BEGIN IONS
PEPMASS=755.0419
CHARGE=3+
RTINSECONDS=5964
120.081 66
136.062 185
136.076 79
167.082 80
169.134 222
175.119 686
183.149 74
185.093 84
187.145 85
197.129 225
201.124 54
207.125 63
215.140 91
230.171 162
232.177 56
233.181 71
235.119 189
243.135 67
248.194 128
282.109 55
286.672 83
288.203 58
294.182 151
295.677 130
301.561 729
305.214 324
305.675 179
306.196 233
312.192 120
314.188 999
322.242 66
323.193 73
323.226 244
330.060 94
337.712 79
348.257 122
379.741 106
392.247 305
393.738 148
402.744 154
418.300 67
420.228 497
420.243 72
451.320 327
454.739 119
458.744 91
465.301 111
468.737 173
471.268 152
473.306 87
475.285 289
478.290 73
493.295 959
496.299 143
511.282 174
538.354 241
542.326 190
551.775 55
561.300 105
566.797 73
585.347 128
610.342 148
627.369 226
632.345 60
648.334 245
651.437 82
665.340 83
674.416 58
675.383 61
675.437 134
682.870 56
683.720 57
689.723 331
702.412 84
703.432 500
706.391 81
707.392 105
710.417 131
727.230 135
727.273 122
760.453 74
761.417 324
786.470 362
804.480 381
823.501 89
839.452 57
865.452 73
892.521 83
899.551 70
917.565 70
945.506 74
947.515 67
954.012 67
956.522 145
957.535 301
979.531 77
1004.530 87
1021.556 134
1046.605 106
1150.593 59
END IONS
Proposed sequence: (tmtpro)-STPLTLEIS(ph)PDNS(ph)LRR, probability 99%
Precursor mass error: +2.5 ppm | Matched intensity: 32% | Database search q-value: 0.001
Ions assigned:
175.119 → y1
294.182 → internal TPL-H2O
305.214 → cleaved tag
312.192 → internal TPL
392.247 → b1
420.228 → y7-H3PO4^2
465.301 → a2
475.285 → b2-H2O
493.295 → b2
627.369 → y5-H3PO4
675.437 → a4
703.432 → b4
786.470 → b5-H2O
804.480 → b5
839.452 → y7-H3PO4
899.551 → b6-H2O
917.565 → b6
1046.605 → b7

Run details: The origin of the sample is Mus musculus. The sample: material: brain. The proteins were cleaved with trypsin. Instrument used: Q Exactive HF. Fragmentation used: HCD.